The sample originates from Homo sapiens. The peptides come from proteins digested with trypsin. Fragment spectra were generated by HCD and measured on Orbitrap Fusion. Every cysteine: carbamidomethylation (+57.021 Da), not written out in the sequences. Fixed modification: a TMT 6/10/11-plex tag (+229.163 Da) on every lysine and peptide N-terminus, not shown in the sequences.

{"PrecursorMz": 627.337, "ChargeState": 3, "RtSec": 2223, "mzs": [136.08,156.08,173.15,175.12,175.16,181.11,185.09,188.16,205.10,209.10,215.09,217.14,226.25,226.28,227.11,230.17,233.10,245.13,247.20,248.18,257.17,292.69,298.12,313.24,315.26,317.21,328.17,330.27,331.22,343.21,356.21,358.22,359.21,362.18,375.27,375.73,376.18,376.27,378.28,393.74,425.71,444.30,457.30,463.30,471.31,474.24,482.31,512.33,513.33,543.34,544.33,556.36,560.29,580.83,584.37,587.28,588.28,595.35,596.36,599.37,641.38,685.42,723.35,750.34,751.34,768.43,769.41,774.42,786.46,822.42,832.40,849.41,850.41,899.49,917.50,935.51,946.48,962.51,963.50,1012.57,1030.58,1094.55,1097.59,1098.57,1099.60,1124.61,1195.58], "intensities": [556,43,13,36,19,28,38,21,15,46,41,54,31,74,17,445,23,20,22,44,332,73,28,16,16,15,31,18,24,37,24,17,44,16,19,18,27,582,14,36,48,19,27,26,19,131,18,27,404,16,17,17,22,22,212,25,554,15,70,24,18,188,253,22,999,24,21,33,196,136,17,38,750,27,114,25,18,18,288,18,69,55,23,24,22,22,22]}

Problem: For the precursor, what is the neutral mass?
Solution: Evaluating 3 × (m/z − 1.00728) gives 1878.989 Da.

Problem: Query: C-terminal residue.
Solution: Lysine, written K.

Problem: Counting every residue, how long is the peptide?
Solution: 12 residues.

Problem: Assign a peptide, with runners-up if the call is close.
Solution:
1. EDNYVIMTTAHK 0.99

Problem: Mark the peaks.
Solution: 376.27: y1 | 513.33: y2 | 257.17: y2 2+ | 584.37: y3 | 292.69: y3 2+ | 685.42: y4 | 343.21: y4 2+ | 786.46: y5 | 393.74: y5 2+ | 917.50: y6 | 1030.58: y7 | 359.21: b1 | 474.24: b2 | 588.28: b3 | 751.34: b4 | 850.41: b5 | 963.50: b6 | 1094.55: b7 | 1195.58: b8 | 899.49: y6-H2O | 1012.57: y7-H2O | 832.40: b5-H2O | 946.48: b6-NH3 | 331.22: a1 | 560.29: a3 | 723.35: a4 | 822.42: a5 | 181.11: AH-CO internal | 209.10: AH internal | 215.09: MT-H2O internal | 217.14: IM-CO internal | 233.10: MT internal | 245.13: IM internal | 136.08: immonium Y | 230.17: intact tag

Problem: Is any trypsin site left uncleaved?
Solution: Count: 0.

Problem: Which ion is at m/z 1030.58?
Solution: The ion at m/z 1030.58 is y7, corresponding to the last 7 residues (IMTTAHK), charge 1+.